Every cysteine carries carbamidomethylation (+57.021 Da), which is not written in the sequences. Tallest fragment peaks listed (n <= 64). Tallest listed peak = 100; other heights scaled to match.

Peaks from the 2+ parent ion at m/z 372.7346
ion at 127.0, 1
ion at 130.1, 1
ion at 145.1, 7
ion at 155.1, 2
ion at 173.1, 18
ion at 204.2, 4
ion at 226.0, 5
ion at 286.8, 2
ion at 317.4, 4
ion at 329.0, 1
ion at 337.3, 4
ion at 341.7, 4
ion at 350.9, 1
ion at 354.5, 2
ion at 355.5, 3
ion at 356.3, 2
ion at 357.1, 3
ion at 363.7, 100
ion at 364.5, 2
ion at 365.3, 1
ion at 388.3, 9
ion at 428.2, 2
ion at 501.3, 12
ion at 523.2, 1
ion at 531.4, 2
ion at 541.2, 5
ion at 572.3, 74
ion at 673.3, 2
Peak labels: 145.1: a2 | 155.1: b2-H2O | 173.1: b2 | 204.2: y2 | 226.0: b3-H2O | 317.4: y3 | 337.3: y7++ | 357.1: b4 | 363.7: parent-H2O++ | 388.3: y4 | 428.2: b5 | 501.3: y5 | 541.2: b6 | 572.3: y6
Shortlist:
1) ATALALGK (confident, 99%)
Mods: none; Theoretical neutral mass: 743.4541 Da; Share of listed intensity explained: 91%; Cleavages seen: 6 of 7; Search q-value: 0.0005

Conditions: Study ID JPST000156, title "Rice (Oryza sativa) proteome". Sample origin: Oryza sativa. Conditions of this sample: material: undifferentiated cultured cells; extract: tryptic digest; fraction: SCX fraction 1. The peptides result from digestion with trypsin. Instrument: LTQ Orbitrap. Fragment masses are of low resolution, good to about 0.5 m/z.